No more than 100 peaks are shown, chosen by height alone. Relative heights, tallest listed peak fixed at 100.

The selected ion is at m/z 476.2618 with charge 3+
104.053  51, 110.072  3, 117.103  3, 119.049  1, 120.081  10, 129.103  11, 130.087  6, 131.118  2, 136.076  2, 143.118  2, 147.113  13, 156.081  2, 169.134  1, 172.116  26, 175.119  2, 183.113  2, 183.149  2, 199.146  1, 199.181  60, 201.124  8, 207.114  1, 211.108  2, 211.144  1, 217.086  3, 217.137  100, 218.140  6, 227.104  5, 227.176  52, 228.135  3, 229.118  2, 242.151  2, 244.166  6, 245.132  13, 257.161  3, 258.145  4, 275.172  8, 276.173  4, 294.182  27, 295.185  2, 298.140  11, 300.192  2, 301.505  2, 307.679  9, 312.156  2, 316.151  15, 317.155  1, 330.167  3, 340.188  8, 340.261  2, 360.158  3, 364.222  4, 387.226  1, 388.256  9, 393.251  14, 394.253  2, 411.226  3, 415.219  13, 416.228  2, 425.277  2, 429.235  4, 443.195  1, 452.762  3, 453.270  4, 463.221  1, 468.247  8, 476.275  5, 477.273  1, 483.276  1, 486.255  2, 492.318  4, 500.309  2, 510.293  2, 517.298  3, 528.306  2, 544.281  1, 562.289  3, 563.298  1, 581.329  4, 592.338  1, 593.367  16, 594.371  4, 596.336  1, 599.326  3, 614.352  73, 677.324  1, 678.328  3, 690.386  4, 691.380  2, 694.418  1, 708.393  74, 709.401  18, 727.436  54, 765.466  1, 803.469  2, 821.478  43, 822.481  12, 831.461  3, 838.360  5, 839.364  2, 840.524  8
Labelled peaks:
147.113	y1
244.166	y2
765.466	y7
483.276	y9++
228.135	b2
129.103	y1-H2O
130.087	y1-NH3
211.108	b2-NH3
110.072	H immonium
120.081	F immonium
Assignment: VQFSAEASHLLPK
Certainty: 80%
Another precursor seems to contribute: SLVVSTMLDSVFK, charge 3, m/z 475.93; its peaks: b2 201.124, y2 294.182, b3 300.192, y3 393.251, y6 708.393, b8 831.461

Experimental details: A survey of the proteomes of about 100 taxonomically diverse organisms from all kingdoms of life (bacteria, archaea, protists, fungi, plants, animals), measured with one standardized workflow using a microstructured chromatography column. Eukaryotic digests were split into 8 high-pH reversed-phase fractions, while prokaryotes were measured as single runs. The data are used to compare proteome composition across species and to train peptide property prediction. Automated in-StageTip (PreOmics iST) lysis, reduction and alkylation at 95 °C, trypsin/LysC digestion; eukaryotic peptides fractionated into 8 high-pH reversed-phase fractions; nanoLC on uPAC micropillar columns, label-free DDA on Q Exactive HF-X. Sample details: organism: Gallus gallus; fraction: high-pH fraction 7. Protein digestion was performed with trypsin. The technique used to fragment the peptides was HCD.